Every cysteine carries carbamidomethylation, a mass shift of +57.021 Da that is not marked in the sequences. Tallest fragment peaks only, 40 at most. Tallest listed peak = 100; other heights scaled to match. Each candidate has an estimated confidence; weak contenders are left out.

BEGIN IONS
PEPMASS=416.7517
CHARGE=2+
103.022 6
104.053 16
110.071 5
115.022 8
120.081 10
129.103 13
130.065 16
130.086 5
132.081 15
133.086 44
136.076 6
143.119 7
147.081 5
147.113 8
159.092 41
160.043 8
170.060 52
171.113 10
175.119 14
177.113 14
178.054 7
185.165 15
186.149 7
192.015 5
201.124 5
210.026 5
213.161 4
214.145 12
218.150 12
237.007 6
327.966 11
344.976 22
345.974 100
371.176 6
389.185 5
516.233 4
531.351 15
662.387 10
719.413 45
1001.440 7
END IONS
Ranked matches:
1. LGMSLLAK - very high
Modifications: none
Elemental formula: C37H69N9O10S
Theoretical neutral mass: 831.4888 Da
Explained intensity: 26%
Backbone bonds with an ion: 6 of 7
Order not shown by the fragments: none
Labelled peaks:
* 104.053 = imm M
* 129.103 = y1-H2O
* 130.086 = y1-NH3
* 143.119 = a2
* 147.113 = y1
* 171.113 = b2
* 201.124 = y2-NH3
* 218.150 = y2
* 371.176 = b4-H2O
* 389.185 = b4
* 531.351 = y5
* 662.387 = y6
* 719.413 = y7

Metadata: Proteolysis: trypsin. Instrument used: Orbitrap Fusion. The peak lists were processed by MaxQuant, which moves fragments of known charge to their 1+ m/z.